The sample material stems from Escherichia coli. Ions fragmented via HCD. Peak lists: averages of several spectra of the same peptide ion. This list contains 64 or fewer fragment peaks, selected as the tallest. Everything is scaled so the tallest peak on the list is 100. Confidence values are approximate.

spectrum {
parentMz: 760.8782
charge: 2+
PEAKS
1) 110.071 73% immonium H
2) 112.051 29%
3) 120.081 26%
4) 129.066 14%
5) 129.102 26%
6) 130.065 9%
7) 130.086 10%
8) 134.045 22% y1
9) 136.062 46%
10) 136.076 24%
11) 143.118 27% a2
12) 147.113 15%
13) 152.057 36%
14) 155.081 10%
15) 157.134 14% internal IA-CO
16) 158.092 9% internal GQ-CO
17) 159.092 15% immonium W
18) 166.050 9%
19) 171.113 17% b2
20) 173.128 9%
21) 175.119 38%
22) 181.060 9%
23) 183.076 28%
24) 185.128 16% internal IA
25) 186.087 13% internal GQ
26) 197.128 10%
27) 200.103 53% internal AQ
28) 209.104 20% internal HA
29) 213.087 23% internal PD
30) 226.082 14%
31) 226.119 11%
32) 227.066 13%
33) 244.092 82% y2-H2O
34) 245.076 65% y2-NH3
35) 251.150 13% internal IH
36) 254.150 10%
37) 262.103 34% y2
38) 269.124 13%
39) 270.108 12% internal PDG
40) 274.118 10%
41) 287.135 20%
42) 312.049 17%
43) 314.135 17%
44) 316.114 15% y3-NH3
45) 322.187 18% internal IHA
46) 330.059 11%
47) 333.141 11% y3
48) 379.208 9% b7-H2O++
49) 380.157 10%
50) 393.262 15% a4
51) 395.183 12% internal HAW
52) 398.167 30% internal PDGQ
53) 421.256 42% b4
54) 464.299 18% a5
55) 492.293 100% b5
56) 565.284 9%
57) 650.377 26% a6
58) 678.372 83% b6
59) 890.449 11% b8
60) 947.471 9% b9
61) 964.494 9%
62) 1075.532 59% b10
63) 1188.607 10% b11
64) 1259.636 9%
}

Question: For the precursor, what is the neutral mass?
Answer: The neutral mass is 1519.742 Da, from (m/z − 1.00728) × 2.

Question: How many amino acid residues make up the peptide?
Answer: 14 residues long.

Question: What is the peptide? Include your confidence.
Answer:
- AVIHAWPDGQIAQD (confidence 0.99)